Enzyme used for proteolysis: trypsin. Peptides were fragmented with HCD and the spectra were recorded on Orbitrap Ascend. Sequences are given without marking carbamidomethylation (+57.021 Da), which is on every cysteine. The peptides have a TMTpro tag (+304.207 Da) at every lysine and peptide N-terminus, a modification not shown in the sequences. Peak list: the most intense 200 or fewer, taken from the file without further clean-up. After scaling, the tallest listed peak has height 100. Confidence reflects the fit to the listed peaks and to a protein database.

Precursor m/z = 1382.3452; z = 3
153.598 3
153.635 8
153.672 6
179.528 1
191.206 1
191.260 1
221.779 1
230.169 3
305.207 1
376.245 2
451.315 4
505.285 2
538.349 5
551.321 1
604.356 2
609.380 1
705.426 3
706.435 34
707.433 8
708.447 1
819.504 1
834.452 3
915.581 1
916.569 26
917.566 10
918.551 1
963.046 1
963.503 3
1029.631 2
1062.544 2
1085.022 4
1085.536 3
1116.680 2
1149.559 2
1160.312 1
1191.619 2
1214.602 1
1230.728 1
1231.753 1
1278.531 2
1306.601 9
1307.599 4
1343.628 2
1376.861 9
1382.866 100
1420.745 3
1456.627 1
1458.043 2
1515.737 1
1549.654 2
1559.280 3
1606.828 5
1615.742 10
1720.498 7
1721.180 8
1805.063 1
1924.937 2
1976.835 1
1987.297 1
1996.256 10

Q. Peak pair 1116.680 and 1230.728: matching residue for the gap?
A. Delta = 114.048; match: asparagine (N) (residue mass 114.043).

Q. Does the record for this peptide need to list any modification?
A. Modifications to report: none.

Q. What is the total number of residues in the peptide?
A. Residue count: 29.

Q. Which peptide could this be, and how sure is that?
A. AEVTEEVEDGKEEDEEEETENSLPIPASK
Probability correct: 0.99

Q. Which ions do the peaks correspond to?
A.
376.25,b1
451.32,y1
505.29,b2
538.35,y2
604.36,b3
609.38,y3
706.44,y4
707.43,y4 isotope
819.50,y5
834.45,b5
916.57,y6
917.57,y6 isotope
963.50,b6
1062.54,b7
1085.02,b14++
1116.68,y8
1149.56,b15++
1191.62,b8
1230.73,y9
1306.60,b9
1307.60,b9 isotope
1549.65,b22-H2O++

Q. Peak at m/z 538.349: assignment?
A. The signal at m/z 538.349 is annotated y2: the last 2 residues (SK), charge 1+.

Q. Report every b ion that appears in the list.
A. b1, b2, b3, b5, b6, b7, b8, b9, b14 and b15.